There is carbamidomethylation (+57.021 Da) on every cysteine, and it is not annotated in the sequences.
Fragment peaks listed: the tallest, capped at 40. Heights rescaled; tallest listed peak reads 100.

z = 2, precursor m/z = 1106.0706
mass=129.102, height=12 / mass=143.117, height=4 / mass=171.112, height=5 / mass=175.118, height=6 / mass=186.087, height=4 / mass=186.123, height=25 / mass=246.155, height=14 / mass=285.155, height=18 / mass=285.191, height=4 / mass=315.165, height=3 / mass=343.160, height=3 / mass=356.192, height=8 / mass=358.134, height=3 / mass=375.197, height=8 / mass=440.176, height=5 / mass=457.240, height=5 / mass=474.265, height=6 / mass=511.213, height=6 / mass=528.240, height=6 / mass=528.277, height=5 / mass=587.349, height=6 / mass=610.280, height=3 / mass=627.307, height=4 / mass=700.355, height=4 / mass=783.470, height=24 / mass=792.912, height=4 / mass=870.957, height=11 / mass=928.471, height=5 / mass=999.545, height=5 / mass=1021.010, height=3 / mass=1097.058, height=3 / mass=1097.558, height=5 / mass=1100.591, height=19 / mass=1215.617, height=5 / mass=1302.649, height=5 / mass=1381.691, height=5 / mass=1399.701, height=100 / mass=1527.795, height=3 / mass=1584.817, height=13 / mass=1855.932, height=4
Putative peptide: AVNAN[+0.9840]GVGKPSDTSEPVLVEAR
Confidence: firm
Competing matches: none found
Formula: C93H155N27O35 | Theoretical neutral mass: 2210.1179 Da | Error: +4.0 ppm | Intensity explained: 93% | From protein: Myomesin-2 (MYOM2, P54296) | Organism: Homo sapiens | Observed mass: 2210.127 Da | Order not fixed by the main ion series: A1-V2, S14-E15, P16-V17
Ions assigned: 143.12 (a2); 171.11 (b2); 175.12 (y1); 186.09 (internal NA); 186.12 (internal GK); 246.16 (y2); 285.16 (b3); 285.19 (internal VGK); 343.16 (internal AN[+0.9840]GV); 356.19 (b4); 358.13 (internal NAN[+0.9840]G); 375.20 (y3); 457.24 (y4-NH3); 474.27 (y4); 511.21 (b6-NH3); 528.24 (b6); 587.35 (y5); 610.28 (b7-NH3); 627.31 (b7); 700.36 (y13^2); 783.47 (y7); 792.91 (y15^2); 870.96 (y17^2); 928.47 (y18^2); 999.55 (y9); 1021.01 (y20^2); 1097.06 (parent-H2O^2); 1097.56 (parent-NH3^2); 1100.59 (y10); 1215.62 (y11); 1302.65 (y12); 1381.69 (y13-H2O); 1399.70 (y13); 1527.80 (y14); 1584.82 (y15); 1855.93 (y18)

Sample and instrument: Sample species: Homo sapiens. Experimental condition: clinical group: histologically normal; time: adult; material: heart; extract: SDS-PAGE gel protein fractionation; method: gel fractionation, LTQ Orbitrap Elite; fraction: 06. Digestion: trypsin. Method used for fragmentation: HCD.